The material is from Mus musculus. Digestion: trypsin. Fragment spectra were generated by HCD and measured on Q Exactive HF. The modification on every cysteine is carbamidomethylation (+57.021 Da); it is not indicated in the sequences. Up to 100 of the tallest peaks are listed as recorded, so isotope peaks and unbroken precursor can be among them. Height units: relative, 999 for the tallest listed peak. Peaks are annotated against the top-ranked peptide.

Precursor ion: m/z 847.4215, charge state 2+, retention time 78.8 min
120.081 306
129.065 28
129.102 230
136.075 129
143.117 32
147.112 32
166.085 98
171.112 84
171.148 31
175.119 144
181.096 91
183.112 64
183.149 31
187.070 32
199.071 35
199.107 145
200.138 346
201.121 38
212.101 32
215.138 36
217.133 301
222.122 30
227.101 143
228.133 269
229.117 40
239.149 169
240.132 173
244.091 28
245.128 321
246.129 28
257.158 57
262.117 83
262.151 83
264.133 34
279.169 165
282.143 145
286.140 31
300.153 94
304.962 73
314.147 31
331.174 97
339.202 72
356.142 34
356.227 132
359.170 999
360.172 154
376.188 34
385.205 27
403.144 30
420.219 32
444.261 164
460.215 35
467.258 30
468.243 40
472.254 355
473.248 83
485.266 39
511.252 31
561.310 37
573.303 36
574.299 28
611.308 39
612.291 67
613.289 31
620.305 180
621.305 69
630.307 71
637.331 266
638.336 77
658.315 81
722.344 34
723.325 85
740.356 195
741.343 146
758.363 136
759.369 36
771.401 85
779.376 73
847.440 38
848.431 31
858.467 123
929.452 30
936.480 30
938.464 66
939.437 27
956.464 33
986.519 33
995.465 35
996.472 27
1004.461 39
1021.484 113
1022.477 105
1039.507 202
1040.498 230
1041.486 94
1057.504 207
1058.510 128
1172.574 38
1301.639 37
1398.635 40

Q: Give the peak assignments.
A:
166.085 y(1) +F
279.169 y(2) +L
637.331 y(5) +PFN
936.480 y(8) +PTT
257.158 b(2) +QK
356.227 b(3) +V
485.266 b(4) +E
758.363 b(7) +GSE
956.464 b(9) +PT
1057.504 b(10) +T
1301.639 b(12) +PF
376.188 y(3)-17
620.305 y(5)-17
239.149 b(2)-18
240.132 b(2)-17
339.202 b(3)-17
467.258 b(4)-18
468.243 b(4)-17
611.308 b(6)-18
612.291 b(6)-17
740.356 b(7)-18
741.343 b(7)-17
939.437 b(9)-17
1039.507 b(10)-18
1398.635 b(13)-17
282.143 int PTT-18
286.140 int VEG
300.153 int PTT
359.170 int PFN
403.144 int EGSE
460.215 int TPFN
472.254 int PFNL
658.315 int PTTPFN
120.081 Imm-F
360.172 int PFN isotope
613.289 b(6)-17 isotope
621.305 y(5)-17 isotope
638.336 y(5) isotope
759.369 b(7) isotope
1058.510 b(10) isotope

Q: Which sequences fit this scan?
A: QKVEGSEPTTPFNLF (0.99)